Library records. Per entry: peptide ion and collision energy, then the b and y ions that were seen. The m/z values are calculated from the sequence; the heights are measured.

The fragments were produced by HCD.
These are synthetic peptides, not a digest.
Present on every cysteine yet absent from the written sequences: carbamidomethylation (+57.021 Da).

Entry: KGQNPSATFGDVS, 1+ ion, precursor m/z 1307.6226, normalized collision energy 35
186.124 34 b2
205.118 23 y2
314.182 299 b3
428.225 632 b4
524.235 69 y5
525.278 218 b5
612.310 448 b6
625.283 103 y6
683.347 941 b7
696.320 57 y7
784.395 609 b8
880.405 769 y9
931.463 471 b9
988.485 138 b10
994.448 57 y10
1103.512 999 b11
1122.506 23 y11
1179.528 34 y12
1202.580 356 b12

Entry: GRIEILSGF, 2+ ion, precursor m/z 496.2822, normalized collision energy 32
166.086 999 y1
214.130 30 b2
223.108 579 y2
310.140 150 y3
327.214 10 b3
385.232 10 b7++
423.224 10 y4
456.257 340 b4
569.341 559 b5
682.425 579 b6
769.457 410 b7
826.478 430 b8

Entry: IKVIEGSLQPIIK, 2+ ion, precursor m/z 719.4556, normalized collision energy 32
147.113 110 y1
242.186 669 b2
260.197 230 y2
341.255 599 b3
454.339 80 b4
470.334 999 y4
533.319 40 b10++
583.381 90 b5
598.392 50 y5
662.914 340 y12++
711.476 40 y6
798.508 140 y7
840.519 40 b8
855.530 699 y8
968.578 250 b9
984.572 769 y9
1065.630 30 b10
1097.656 869 y10
1178.714 120 b11
1196.725 899 y11

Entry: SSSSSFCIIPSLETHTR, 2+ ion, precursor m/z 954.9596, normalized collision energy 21
276.167 20 y2
413.226 20 y3
514.273 30 y4
583.236 20 b6
643.316 30 y5
663.845 10 y11++
737.380 40 y12++
743.266 30 b7
780.896 40 y13++
824.412 40 y14++
843.432 30 y7
856.351 120 b8
867.928 70 y15++
940.485 999 y8
969.435 240 b9
1053.569 280 y9
1166.653 90 y10
1326.683 140 y11
1395.646 20 b13
1473.752 40 y12
1560.784 20 y13

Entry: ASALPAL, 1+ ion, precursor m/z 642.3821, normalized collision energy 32
159.076 10 b2
203.139 50 y2
230.114 160 b3
300.192 999 y3
343.198 60 b4
413.276 40 y4
440.250 20 b5
511.287 20 b6

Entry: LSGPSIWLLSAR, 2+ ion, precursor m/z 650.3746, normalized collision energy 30
175.119 30 y1
201.123 70 b2
246.156 40 y2
333.188 180 y3
355.198 30 b4
442.230 40 b5
446.272 230 y4
521.806 240 y9++
550.317 100 y10++
555.314 30 b6
559.356 310 y5
593.833 20 y11++
741.393 20 b7
745.436 999 y6
854.477 20 b8
858.520 180 y7
945.552 170 y8
1042.604 120 y9
1099.626 230 y10
1186.658 170 y11

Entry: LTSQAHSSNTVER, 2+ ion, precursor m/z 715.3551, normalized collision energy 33
175.119 210 y1
215.139 220 b2
304.162 70 y2
403.230 50 y3
430.230 70 b4
465.225 290 y8++
500.744 170 y9++
501.267 150 b5
504.278 60 y4
514.244 20 b10++
564.773 130 y10++
608.289 879 y11++
618.321 80 y5
628.299 20 b12++
638.326 180 b6
658.813 470 y12++
705.353 310 y6
725.358 90 b7
792.385 999 y7
926.433 40 b9
929.444 989 y8
1000.481 639 y9
1027.480 30 b10
1126.549 30 b11
1128.539 70 y10
1215.571 210 y11
1255.591 60 b12
1316.619 20 y12

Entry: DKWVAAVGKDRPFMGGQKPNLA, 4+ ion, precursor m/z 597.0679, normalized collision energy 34
159.095 637 immonium W
203.139 217 y2
244.129 767 b2
300.661 58 b5++
317.182 43 y3
336.179 43 b6++
414.235 999 y4
430.208 420 b3
490.933 14 b13+++
520.277 72 y14+++
529.277 290 b4
535.785 43 b10++
539.284 232 y15+++
542.330 130 y5
572.307 290 y16+++
580.300 72 y11++
595.986 203 y17+++
600.314 348 b5
613.836 29 b11++
615.314 101 b17+++
619.665 449 y18+++
652.688 333 y19+++
658.012 29 b18+++
658.351 217 y12++
662.362 29 b12++
671.351 594 b6
690.363 87 b19+++
714.714 478 y20+++
715.864 246 y13++
727.410 87 y7
728.377 72 b20+++
735.896 72 b13++
757.412 87 y21+++
770.420 58 b7
779.912 145 y14++
784.431 174 y8
801.417 101 b14++
808.422 941 y15++
827.441 29 b8
857.956 304 y16++
893.475 232 y17++
915.472 43 y9
922.467 101 b17++
928.994 449 y18++
978.528 58 y19++
1159.593 29 y11

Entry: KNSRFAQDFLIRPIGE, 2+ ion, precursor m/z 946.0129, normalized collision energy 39
148.060 80 y1
205.082 90 y2
243.145 90 b2
318.166 110 y3
330.177 60 b3
415.219 480 y4
474.238 250 b8++
486.278 260 b4
547.773 280 b9++
571.320 260 y5
604.315 190 b10++
633.347 50 b5
684.404 150 y6
704.384 110 b6
738.907 220 b12++
787.434 40 b13++
797.488 100 y7
824.944 60 y14++
832.442 120 b7
872.486 40 b15++
944.556 899 y8
947.469 999 b8
1059.583 150 y9
1094.538 130 b9
1187.642 70 y10
1207.622 150 b10
1258.679 180 y11
1320.706 90 b11
1405.747 120 y12

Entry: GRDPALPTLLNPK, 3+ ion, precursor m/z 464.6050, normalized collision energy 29
147.113 30 y1
214.130 20 b2
244.166 160 y2
249.127 20 b5++
305.669 50 b6++
329.157 110 b3
354.195 10 b7++
358.208 110 y3
391.742 569 y7++
426.210 70 b4
471.293 120 y4
497.247 999 b5
584.377 210 y5
610.331 669 b6
685.424 280 y6
782.477 460 y7
808.431 20 b8

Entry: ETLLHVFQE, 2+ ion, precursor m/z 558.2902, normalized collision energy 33
148.060 999 y1
231.098 333 b2
276.119 289 y2
594.325 488 b5
659.315 222 y5
693.393 666 b6
772.399 244 y6
840.461 666 b7
885.483 155 y7
968.520 133 b8

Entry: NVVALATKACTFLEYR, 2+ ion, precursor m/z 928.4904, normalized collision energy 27
175.119 311 y1
214.119 666 b2
313.187 910 b3
338.182 466 y2
384.224 999 b4
467.225 155 y3
497.308 466 b5
568.345 200 b6
669.393 155 b7
736.882 333 y12++
772.401 577 y13++
821.935 488 y14++
828.425 178 y6
988.456 355 y7
1059.493 888 y8
1187.588 377 y9
1288.635 821 y10
1359.673 977 y11
1472.757 400 y12
1518.798 155 b14
1543.794 466 y13
1642.862 133 y14

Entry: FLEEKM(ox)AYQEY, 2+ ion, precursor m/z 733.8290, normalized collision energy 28
182.081 833 y1
261.160 999 b2
311.124 197 y2
390.202 257 b3
433.210 61 b7++
439.182 166 y3
514.742 106 b8++
519.245 182 b4
578.771 227 b9++
602.246 45 y4
643.292 242 b10++
647.340 121 b5
794.375 182 b6
865.412 560 b7
948.413 197 y7
1028.476 696 b8
1077.456 227 y8
1156.534 409 b9
1206.498 545 y9
1285.577 91 b10
1319.582 45 y10

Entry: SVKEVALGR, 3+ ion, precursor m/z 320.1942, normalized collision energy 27
173.116 60 y3++
175.119 240 y1
187.108 100 b2
208.634 30 y4++
222.626 10 b4++
232.140 709 y2
258.169 230 y5++
315.203 60 b3
345.224 999 y3
386.737 70 y7++
416.262 420 y4
444.245 300 b4
515.330 130 y5
543.314 220 b5
614.351 80 b6
644.373 110 y6